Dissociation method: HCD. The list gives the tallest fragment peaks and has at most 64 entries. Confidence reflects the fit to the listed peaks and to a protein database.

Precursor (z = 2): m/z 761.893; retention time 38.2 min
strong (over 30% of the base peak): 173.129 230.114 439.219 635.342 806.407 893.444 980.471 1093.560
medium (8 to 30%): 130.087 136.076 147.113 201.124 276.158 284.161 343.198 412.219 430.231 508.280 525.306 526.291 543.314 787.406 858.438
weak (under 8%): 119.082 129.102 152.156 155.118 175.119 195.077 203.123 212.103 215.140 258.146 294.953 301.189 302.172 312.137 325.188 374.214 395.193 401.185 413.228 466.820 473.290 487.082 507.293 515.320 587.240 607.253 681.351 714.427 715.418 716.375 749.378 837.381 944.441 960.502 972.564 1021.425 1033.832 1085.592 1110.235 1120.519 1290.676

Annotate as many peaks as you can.
980.471 is y9, 893.444 is y8, 1093.560 is y10, 230.114 is TQ internal, 635.342 is y5, 439.219 is y3, 173.129 is a2, 806.407 is y7, 201.124 is b2, 412.219 is b4-H2O, 543.314 is b5, 525.306 is b5-H2O, 147.113 is y1, 430.231 is b4, 284.161 is b3-H2O, 276.158 is y2, 343.198 is LTQ internal, 526.291 is b5-NH3, 136.076 is Imm-Y, 130.087 is y1-NH3, 129.102 is y1-H2O, 749.378 is y6, 302.172 is b3, 515.320 is a5, 325.188 is LTQ-H2O internal, 395.193 is y7-NH3^2, 212.103 is NP internal, 258.146 is y2-H2O, 215.140 is LT internal

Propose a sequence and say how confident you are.
SLTQLSSGNPVYEK (0.99)

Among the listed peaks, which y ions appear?
y1, y2, y3, y5, y6, y7, y8, y9 and y10.